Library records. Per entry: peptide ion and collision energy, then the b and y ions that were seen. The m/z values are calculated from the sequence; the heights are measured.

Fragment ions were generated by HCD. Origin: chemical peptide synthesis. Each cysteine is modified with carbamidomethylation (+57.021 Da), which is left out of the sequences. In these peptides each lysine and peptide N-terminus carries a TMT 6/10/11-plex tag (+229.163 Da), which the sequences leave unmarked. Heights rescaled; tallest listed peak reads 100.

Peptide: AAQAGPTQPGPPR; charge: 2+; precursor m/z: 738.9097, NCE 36
    175.119(12%) "y1"
    272.172(5%) "y2"
    301.207(90%) "b1"
    369.224(20%) "y3"
    372.244(71%) "b2"
    426.246(7%) "y4"
    500.303(100%) "b3"
    523.299(81%) "y5"
    571.340(67%) "b4"
    628.362(66%) "b5"
    651.357(11%) "y6"
    725.414(3%) "b6"
    752.405(4%) "y7"
    826.462(28%) "b7"
    849.458(33%) "y8"
    906.479(82%) "y9"
    954.521(81%) "b8"
    977.516(70%) "y10"
    1051.573(2%) "b9"
    1105.575(47%) "y11"
    1108.595(28%) "b10"
    1176.612(76%) "y12"
    1205.648(2%) "b11"

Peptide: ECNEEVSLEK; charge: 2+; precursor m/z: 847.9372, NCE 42
    359.213(97%) "b1"
    376.276(100%) "y1"
    505.318(42%) "y2"
    519.243(38%) "b2"
    618.402(20%) "y3"
    633.286(39%) "b3"
    705.434(37%) "y4"
    762.329(57%) "b4"
    804.503(14%) "y5"
    891.372(79%) "b5"
    933.545(5%) "y6"
    990.440(22%) "b6"
    1062.588(2%) "y7"
    1077.472(15%) "b7"
    1190.556(2%) "b8"
    1319.599(3%) "b9"

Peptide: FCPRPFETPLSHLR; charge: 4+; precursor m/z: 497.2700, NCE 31
    175.119(11%) "y1"
    213.135(10%) "y3^2+"
    256.651(9%) "y4^2+"
    288.203(9%) "y2"
    361.719(14%) "y6^2+"
    377.239(2%) "b1"
    395.715(6%) "b4^2+"
    412.243(3%) "y7^2+"
    425.262(17%) "y3"
    444.242(2%) "b5^2+"
    512.294(64%) "y4"
    517.776(18%) "b6^2+"
    537.269(2%) "b2"
    582.297(51%) "b7^2+"
    625.378(18%) "y5"
    632.821(100%) "b8^2+"
    634.322(4%) "b3"
    681.347(1%) "b9^2+"
    722.431(18%) "y6"
    725.402(1%) "y12^2+"
    737.889(10%) "b10^2+"
    781.405(6%) "b11^2+"
    823.478(1%) "y7"

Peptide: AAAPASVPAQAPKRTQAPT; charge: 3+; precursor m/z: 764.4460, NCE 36
    217.118(24%) "y2"
    288.155(5%) "y3"
    301.207(37%) "b1"
    337.185(8%) "y6^2+"
    372.244(57%) "b2"
    443.282(100%) "b3"
    540.334(4%) "b4"
    564.340(14%) "y8^2+"
    599.859(9%) "y9^2+"
    611.371(21%) "b5"
    663.888(5%) "y10^2+"
    673.363(4%) "y6"
    698.403(58%) "b6"
    699.407(14%) "y11^2+"
    747.933(77%) "y12^2+"
    797.472(52%) "b7"
    809.988(3%) "b13^2+"
    840.983(5%) "y14^2+"
    876.502(3%) "y15^2+"
    894.525(5%) "b8"
    925.028(41%) "y16^2+"
    938.562(1%) "b15^2+"
    960.547(11%) "y17^2+"
    965.562(6%) "b9"
    996.065(10%) "y18^2+"
    1002.591(3%) "b16^2+"
    1030.621(2%) "y7"
    1038.110(5%) "b17^2+"
    1093.620(3%) "b10"
    1127.673(15%) "y8"
    1164.657(3%) "b11"
    1198.711(8%) "y9"
    1261.710(2%) "b12"
    1326.769(2%) "y10"
    1397.806(3%) "y11"
    1494.859(21%) "y12"

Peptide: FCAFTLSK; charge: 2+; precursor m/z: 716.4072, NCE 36
    376.276(68%) "y1"
    377.239(86%) "b1"
    463.308(100%) "y2"
    537.269(80%) "b2"
    576.392(66%) "y3"
    608.306(76%) "b3"
    677.440(90%) "y4"
    755.375(81%) "b4"
    824.508(63%) "y5"
    856.422(84%) "b5"
    895.545(49%) "y6"
    969.507(47%) "b6"
    1055.576(84%) "y7"
    1056.539(44%) "b7"

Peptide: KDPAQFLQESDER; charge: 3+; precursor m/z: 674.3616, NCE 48
    175.119(46%) "y1"
    294.218(9%) "b1^2+"
    304.162(86%) "y2"
    351.731(100%) "b2^2+"
    400.258(7%) "b3^2+"
    419.188(2%) "y3"
    435.776(15%) "b4^2+"
    499.805(22%) "b5^2+"
    506.221(6%) "y4"
    573.340(4%) "b6^2+"
    587.428(4%) "b1"
    635.263(2%) "y5"
    702.455(10%) "b2"
    763.322(2%) "y6"
    870.545(2%) "b4"
    876.406(2%) "y7"
    998.604(1%) "b5"
    1023.474(2%) "y8"
    1319.623(3%) "y11"

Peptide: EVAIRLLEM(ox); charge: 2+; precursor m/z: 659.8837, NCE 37
    166.053(13%) "y1"
    295.096(5%) "y2"
    359.213(43%) "b1"
    399.755(37%) "b5^2+"
    456.297(9%) "b6^2+"
    458.281(24%) "b2"
    512.839(28%) "b7^2+"
    529.318(63%) "b3"
    577.361(100%) "b8^2+"
    642.402(37%) "b4"
    798.503(6%) "b5"
    861.486(6%) "y7"
    960.555(9%) "y8"
    1024.672(3%) "b7"
    1153.714(3%) "b8"